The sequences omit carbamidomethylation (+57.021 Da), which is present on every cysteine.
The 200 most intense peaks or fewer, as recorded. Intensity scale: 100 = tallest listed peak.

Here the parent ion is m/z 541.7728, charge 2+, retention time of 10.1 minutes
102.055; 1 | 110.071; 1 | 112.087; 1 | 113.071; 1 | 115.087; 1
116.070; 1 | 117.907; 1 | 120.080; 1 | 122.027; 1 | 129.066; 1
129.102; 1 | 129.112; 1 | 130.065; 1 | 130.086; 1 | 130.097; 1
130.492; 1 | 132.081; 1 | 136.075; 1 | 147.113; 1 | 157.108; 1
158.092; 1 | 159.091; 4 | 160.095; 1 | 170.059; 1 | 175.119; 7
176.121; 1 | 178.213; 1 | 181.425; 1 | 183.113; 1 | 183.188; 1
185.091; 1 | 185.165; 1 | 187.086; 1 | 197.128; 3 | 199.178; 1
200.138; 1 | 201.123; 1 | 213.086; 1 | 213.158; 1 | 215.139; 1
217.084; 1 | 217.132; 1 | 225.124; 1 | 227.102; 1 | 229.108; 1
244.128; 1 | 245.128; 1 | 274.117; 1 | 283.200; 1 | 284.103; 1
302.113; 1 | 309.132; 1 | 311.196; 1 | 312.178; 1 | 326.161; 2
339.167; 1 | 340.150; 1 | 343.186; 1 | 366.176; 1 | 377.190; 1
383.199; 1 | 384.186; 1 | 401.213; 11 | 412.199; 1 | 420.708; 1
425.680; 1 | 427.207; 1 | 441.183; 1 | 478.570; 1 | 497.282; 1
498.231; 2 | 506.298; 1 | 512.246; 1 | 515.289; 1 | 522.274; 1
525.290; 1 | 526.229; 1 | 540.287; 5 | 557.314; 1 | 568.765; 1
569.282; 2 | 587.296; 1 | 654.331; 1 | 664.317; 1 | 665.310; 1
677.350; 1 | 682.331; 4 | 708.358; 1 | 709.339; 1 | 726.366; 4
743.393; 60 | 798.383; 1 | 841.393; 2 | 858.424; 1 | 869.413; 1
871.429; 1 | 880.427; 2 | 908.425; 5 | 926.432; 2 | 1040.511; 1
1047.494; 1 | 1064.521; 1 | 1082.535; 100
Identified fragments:
y1: 175.119
y3: 401.213
y4: 557.314
y5: 743.393
y6: 858.424
b2: 225.124
b3: 340.150
b4: 526.229
b5: 682.331
b7: 908.425
y1-18: 157.108
y1-17: 158.092
y3-18: 383.199
y3-17: 384.186
y5-17: 726.366
y6-17: 841.393
y6-18^2: 420.708
b5-18: 664.317
a2: 197.128
a4: 498.231
a5: 654.331
a7: 880.427
p: 1082.535
int PE: 227.102
int DW-28: 274.117
int DW: 302.113
int WR: 343.186
int WRPE: 569.282
Imm-E: 102.055
Imm-R-17: 112.087
Imm-R: 129.112
Imm-W: 159.091
Imm-W iso1: 160.095
y1 iso1: 176.121
Peptide candidates:
1) (-17.03)-QLDWRPER: high, 99%
Mods: cyclisation to pyroglutamate on the N-terminus
Elemental formula: C48H71N15O14
Backbone bonds with an ion: 5 of 7
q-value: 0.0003
Measured neutral mass: 1081.531 Da
Stretches of unproven order: Q1-L2, P6-E7

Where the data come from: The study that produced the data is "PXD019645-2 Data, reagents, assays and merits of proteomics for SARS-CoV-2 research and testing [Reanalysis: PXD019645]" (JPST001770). Protease for the digest: trypsin. Source instrument: Orbitrap Fusion Lumos.